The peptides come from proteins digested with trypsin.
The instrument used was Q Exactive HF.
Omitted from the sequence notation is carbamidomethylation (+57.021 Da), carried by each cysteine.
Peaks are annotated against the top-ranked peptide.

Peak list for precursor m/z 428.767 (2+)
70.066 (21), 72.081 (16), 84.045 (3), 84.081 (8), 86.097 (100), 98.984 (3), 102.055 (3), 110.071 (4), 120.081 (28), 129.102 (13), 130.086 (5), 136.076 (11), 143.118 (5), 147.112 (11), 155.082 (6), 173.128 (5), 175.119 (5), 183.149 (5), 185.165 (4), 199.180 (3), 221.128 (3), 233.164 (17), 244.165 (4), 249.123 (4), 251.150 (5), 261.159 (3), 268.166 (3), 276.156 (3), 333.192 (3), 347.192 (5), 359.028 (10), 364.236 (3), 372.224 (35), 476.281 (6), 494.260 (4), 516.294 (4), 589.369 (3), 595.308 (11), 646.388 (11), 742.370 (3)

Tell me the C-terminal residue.
R, arginine.

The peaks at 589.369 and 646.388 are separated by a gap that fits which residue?
The gap is 57.019, which matches glycine (G), residue mass 57.021.

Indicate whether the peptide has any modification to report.
None to report.

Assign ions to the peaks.
175.119 [y1], 476.281 [y4], 589.369 [y5], 646.388 [y6], 372.224 [y7++], 268.166 [b3], 183.149 [a2], 155.082 [int PG], 70.066 [immonium P], 86.097 [immonium L/I]

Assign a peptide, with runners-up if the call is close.
LPGLSTIR - 99%

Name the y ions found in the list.
y1, y4, y5, y6 and y7.

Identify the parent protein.
Apolipophorins (100120378, A0A7M7G5E8), residues 2767 to 2774 (not unique: other genes encoding it, 1).

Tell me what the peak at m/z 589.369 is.
The m/z 589.369 peak is y5, meaning the last 5 residues (LSTIR), charge 1+.